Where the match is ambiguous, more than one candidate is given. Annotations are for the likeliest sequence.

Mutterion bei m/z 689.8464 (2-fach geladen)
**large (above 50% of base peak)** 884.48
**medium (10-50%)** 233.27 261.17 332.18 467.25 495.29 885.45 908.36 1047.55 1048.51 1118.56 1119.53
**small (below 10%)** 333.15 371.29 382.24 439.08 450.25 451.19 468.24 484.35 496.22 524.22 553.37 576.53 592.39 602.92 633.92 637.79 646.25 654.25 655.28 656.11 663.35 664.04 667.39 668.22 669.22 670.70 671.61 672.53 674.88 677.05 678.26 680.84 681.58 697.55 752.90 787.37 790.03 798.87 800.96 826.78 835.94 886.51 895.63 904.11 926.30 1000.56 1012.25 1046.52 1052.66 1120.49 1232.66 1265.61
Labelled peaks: y7 = 884.48 | y9 = 1118.56 | y7 isotope = 885.45 | y9 isotope = 1119.53 | y8 = 1047.55 | b3 = 332.18 | a4 = 467.25 | b4 = 495.29 | b2 = 261.17 | a2 = 233.27 | y8 isotope = 1048.51 | precursor-H2O 2+ = 680.84 | b10 = 1232.66 | y6 = 787.37 | y4 = 553.37 | b5 = 592.39 | y10 = 1265.61 | b9 = 1046.52
Leading candidate: IFAYPFSGYWK
Probability correct: 99%
Close rivals: none close
Modified residues: none | Elemental formula: C72H91N13O15 | Calculated monoisotopic mass: 1377.6758 Da | Protein's organism: Eubacterium limosum | Neutral mass: 1377.678 Da

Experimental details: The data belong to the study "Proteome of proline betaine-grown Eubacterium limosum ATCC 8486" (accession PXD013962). Taxon: Eubacterium limosum. Recorded for this sample: strain: ATCC 8486; material: cells; medium: defined medium with 50 mM proline betaine; treatment: growth substrate proline betaine. Enzyme: trypsin. The mass spectrometer was Orbitrap Fusion. The fragment scans are low resolution (about ±0.5 m/z).